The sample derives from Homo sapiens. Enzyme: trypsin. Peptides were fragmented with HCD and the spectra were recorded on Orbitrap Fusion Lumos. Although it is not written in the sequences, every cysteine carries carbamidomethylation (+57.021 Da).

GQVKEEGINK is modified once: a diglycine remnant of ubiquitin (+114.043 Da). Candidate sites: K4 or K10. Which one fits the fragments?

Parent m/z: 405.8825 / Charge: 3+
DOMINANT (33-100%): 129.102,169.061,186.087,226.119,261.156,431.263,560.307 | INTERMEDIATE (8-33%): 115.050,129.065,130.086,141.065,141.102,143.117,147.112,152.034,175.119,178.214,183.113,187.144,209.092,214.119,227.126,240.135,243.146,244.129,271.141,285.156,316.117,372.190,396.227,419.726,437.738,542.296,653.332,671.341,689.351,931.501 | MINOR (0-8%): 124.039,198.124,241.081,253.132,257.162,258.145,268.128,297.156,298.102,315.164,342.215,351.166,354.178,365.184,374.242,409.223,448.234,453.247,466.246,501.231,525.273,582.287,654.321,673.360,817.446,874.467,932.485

Judged by y4 at 431.263, y5 at 560.307 and y6 at 689.351, the fit is to K4 and not to K10. K4 bears the modification, and the peptide is GQVK[GG]EEGINK.

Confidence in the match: 99%
Annotation: 129.102 [y1-H2O]; 130.086 [y1-NH3]; 147.112 [y1]; 169.061 [b2-NH3]; 186.087 [b2]; 243.146 [y2-H2O]; 244.129 [y2-NH3]; 257.162 [a3]; 261.156 [y2]; 268.128 [b3-NH3]; 285.156 [b3]; 298.102 [EEG-H2O internal]; 316.117 [EEG internal]; 342.215 [VK[GG] internal]; 354.178 [K[GG]E-H2O internal]; 372.190 [K[GG]E internal]; 374.242 [y3]; 431.263 [y4]; 466.246 [y7++]; 501.231 [K[GG]EE internal]; 542.296 [y5-H2O]; 560.307 [y5]; 671.341 [y6-H2O]; 689.351 [y6]; 931.501 [y7]